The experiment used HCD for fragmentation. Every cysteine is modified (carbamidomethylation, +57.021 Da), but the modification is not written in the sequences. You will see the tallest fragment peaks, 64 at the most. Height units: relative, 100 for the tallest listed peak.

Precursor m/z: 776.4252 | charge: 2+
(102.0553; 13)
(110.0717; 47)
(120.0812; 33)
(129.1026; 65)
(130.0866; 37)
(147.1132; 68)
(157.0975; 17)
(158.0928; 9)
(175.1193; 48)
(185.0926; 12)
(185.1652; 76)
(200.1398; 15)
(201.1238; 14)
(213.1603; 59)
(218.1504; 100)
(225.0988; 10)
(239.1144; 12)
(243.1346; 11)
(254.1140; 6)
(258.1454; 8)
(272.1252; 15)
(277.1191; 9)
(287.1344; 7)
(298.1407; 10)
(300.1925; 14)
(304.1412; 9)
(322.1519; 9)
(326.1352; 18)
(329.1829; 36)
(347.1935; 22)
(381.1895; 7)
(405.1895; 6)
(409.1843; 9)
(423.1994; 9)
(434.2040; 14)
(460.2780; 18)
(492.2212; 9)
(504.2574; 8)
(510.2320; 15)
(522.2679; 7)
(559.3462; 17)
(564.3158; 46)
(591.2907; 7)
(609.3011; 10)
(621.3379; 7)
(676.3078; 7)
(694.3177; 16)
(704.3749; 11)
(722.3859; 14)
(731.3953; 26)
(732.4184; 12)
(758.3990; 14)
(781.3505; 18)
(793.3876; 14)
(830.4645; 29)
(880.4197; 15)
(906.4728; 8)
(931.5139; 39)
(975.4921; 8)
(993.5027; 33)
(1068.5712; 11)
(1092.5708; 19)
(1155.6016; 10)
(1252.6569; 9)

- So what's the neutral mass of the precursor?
  With 1.00728 as the proton mass, (m/z − 1.00728) × 2 = 1550.836 Da.

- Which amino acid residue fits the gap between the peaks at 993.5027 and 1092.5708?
  The peaks are 99.0681 apart, matching valine (V) with residue mass 99.0684.

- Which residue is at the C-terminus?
  The residue is lysine (K).

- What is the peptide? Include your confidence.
  VLSPSHTVGDVLEAK 99%

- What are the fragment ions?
  y1 at 147.1132, y2 at 218.1504, y3 at 347.1935, y4 at 460.2780, y5 at 559.3462, y7 at 731.3953, y8 at 830.4645, y9 at 931.5139, y10 at 1068.5712, y11 at 1155.6016, y12 at 1252.6569, b2 at 213.1603, b3 at 300.1925, b6 at 621.3379, b7 at 722.3859, b10 at 993.5027, b11 at 1092.5708, y1-H2O at 129.1026, y1-NH3 at 130.0866, y2-H2O at 200.1398, y2-NH3 at 201.1238, y3-H2O at 329.1829, b7-H2O at 704.3749, b10-H2O at 975.4921, a2 at 185.1652, internal-VG at 157.0975, internal-SP at 185.0926, internal-SH at 225.0988, internal-HT at 239.1144, internal-LE at 243.1346, internal-SPS-H2O at 254.1140, internal-TVG at 258.1454, internal-SPS at 272.1252, internal-PSH-H2O at 304.1412, internal-PSH at 322.1519, internal-SPSH at 409.1843, internal-PSHT at 423.1994, internal-PSHTV at 522.2679, immonium E at 102.0553, immonium H at 110.0717

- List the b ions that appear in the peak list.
  b2, b3, b6, b7, b10 and b11.

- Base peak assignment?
  The peak at m/z 218.1504 is assigned to y2, which represents the last 2 residues (AK), charge 1+.

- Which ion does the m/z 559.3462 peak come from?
  The annotation at m/z 559.3462 is y5, which stands for the last 5 residues (VLEAK), charge 1+.